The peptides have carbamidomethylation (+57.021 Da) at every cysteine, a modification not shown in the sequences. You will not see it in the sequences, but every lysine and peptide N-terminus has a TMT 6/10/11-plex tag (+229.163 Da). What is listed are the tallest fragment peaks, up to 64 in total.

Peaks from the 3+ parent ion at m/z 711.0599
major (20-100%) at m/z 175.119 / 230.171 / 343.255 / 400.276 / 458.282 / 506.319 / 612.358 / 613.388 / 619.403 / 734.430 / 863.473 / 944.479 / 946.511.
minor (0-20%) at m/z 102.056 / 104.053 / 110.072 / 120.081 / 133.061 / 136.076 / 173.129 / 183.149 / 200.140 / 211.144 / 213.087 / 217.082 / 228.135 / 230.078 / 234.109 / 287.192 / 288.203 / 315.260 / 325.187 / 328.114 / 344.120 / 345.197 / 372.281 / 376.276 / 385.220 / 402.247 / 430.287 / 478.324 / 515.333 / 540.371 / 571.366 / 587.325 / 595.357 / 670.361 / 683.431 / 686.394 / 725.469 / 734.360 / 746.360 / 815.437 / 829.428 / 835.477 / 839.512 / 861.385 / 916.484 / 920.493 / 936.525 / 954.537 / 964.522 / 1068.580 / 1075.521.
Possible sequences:
- LYIDETVNDNIPLNLR 99%
Modifications: only the fixed ones
Theoretical neutral mass: 2130.1524 Da
Matched intensity: 46%
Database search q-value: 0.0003
Protein match: Fibrinogen beta chain (Fgb, Q8K0E8)
Position in protein: 171-186
Neutral mass: 2130.158 Da
Residues the ladder does not order: I11-P12
Marked peaks:
175.119 → y1 +R
288.203 → y2 +L
402.247 → y3 +N
515.333 → y4 +L
725.469 → y6 +IP
839.512 → y7 +N
954.537 → y8 +D
1068.580 → y9 +N
343.255 → b1 +L
506.319 → b2 +Y
619.403 → b3 +I
734.430 → b4 +D
863.473 → b5 +E
964.522 → b6 +T
385.220 → y3-NH3
595.357 → y5-NH3
936.525 → y8-H2O
946.511 → b6-H2O
315.260 → a1
478.324 → a2
835.477 → a5
325.187 → int NIP
344.120 → int NDN
102.056 → Imm-E
136.076 → Imm-Y
230.171 → whole tag

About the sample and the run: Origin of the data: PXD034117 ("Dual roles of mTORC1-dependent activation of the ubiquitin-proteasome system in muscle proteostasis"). organism=Mus musculus. Sample details: material: skeletal muscle. Digestion was done with trypsin. Source instrument: Q Exactive HF.